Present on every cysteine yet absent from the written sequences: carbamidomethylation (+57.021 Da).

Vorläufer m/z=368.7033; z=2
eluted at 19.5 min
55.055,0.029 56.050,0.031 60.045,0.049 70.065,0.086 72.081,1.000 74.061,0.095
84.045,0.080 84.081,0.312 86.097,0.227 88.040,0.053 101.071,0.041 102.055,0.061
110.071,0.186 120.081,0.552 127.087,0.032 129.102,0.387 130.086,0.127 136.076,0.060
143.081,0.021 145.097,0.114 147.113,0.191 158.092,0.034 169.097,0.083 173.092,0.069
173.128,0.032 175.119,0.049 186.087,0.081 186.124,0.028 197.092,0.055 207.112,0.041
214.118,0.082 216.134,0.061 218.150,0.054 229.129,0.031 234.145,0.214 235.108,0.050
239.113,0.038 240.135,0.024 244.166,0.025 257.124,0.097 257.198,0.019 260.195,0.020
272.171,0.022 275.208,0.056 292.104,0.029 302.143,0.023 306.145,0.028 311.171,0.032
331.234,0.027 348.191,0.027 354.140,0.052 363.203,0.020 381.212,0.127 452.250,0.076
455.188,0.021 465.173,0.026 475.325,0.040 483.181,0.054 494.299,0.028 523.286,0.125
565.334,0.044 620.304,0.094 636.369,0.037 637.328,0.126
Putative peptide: VNAAFSK (prob. 99%)
Modified residues: none
Precursor mass error: +0.7 ppm
Bond coverage: 6 of 6
Protein match: Thiaminase-2/PQQC domain-containing protein (MEDL_62801, A0A8S3VBT5)
Location: 201-207
Neutral mass: 735.392 Da
Order not shown by the fragments: none
Identified fragments:
147.113 y1
234.145 y2
381.212 y3
452.250 y4
523.286 y5
637.328 y6
214.118 b2
129.102 y1-H2O
130.086 y1-NH3
216.134 y2-H2O
363.203 y3-H2O
620.304 y6-NH3
197.092 b2-NH3
186.124 a2
143.081 int AA
158.092 int NA-CO
186.087 int NA
207.112 int FS-CO
235.108 int FS
257.124 int NAA
306.145 int AFS
60.045 Imm-S
72.081 Imm-V
84.081 Imm-K-NH3
120.081 Imm-F

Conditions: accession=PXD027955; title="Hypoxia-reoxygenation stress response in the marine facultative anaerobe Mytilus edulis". Species sampled: Mytilus edulis. Sample details: material: digestive gland mitochondria; extract: phosphoprotein enrichment; treatment: hypoxia-reoxygenation (10 min anoxia, 15 min reoxygenation). The proteins underwent trypsin digestion. Which instrument? Q Exactive.